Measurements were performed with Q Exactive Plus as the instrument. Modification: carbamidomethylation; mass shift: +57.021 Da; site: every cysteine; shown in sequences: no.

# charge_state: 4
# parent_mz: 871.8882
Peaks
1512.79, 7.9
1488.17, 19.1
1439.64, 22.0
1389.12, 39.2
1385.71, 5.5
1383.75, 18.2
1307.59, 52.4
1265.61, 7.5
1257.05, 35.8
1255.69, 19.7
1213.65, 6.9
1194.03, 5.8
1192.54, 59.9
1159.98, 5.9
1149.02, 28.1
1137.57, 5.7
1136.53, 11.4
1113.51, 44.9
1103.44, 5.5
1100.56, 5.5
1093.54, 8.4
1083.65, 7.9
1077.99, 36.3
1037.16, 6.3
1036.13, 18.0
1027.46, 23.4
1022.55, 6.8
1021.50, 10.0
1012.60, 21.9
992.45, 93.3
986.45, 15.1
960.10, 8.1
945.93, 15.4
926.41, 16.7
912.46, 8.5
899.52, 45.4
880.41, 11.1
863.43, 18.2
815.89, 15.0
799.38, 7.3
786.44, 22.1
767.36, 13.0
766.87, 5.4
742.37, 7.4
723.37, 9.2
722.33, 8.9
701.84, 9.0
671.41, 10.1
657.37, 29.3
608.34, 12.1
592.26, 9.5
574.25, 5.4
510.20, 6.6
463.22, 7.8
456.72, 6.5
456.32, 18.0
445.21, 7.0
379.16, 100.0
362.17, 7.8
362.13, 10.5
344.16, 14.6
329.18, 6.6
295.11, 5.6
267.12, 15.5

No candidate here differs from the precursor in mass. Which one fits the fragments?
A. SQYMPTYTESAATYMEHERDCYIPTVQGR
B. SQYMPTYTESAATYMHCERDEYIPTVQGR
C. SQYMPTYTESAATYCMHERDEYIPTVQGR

A: SQYMPTYTESAATYMEHERDCYIPTVQGR.

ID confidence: 0.99
Peak assignments:
- b3, 379.16
- y25^3, 992.45
- y20^2, 1192.54
- y22^2, 1307.59
- y18^2, 1113.51
- y23^2, 1389.12
- y17^2, 1077.99
- y21^2, 1257.05
- y6, 657.37
- y19^2, 1149.02
- y16^2, 1027.46
- y24^2, 1439.64
- y25^2, 1488.17
- y26^3, 1036.13
- y23^3, 926.41
- YM-CO internal, 267.12
- y15^2, 945.93
- y13^2, 815.89
- PTY-H2O internal, 344.16
- y14^2, 880.41
- b3-NH3, 362.13
- PTYTE internal, 592.26
- y9, 1093.54
- y24^3, 960.10
- PTYT internal, 463.22
- PTY internal, 362.17
- y6^2, 329.18
- b4, 510.20
- YM internal, 295.11